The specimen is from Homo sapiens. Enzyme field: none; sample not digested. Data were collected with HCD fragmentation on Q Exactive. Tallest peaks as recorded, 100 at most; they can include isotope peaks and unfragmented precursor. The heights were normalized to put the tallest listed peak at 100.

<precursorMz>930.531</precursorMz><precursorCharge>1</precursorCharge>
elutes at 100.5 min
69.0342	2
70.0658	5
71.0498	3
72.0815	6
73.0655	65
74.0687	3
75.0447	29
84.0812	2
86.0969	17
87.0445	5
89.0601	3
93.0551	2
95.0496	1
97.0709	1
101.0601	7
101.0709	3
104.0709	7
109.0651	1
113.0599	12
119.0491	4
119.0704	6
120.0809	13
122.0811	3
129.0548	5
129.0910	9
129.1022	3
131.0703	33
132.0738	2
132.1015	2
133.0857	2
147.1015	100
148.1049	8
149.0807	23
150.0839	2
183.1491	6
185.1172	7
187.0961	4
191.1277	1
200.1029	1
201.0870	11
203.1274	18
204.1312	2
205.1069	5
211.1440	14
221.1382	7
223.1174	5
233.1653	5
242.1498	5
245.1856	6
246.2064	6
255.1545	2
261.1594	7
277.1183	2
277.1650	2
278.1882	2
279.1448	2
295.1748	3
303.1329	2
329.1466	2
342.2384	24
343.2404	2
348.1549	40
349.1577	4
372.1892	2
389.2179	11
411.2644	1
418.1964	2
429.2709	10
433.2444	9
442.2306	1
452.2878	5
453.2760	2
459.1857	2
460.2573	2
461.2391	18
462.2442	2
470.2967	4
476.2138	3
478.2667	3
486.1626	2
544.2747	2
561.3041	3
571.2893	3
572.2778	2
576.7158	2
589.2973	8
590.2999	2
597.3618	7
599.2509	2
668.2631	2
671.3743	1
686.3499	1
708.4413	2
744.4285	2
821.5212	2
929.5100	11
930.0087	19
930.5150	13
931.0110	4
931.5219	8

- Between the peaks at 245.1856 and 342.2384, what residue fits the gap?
  The step is 97.0528; proline (P) has residue mass 97.0528 and matches it.

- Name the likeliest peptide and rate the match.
  AEFLQPLL - 0.99

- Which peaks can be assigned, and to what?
    70.0658 immonium P
  86.0969 immonium L/I
  101.0709 immonium Q
  120.0809 immonium F
  132.1015 y1
  201.0870 b2
  245.1856 y2
  342.2384 y3
  343.2404 y3 M+1
  348.1549 b3
  349.1577 b3 M+1
  389.2179 int FLQ
  433.2444 a4
  452.2878 y4-H2O
  461.2391 b4
  462.2442 b4 M+1
  470.2967 y4
  561.3041 a5
  571.2893 b5-H2O
  589.2973 b5
  590.2999 b5 M+1
  686.3499 b6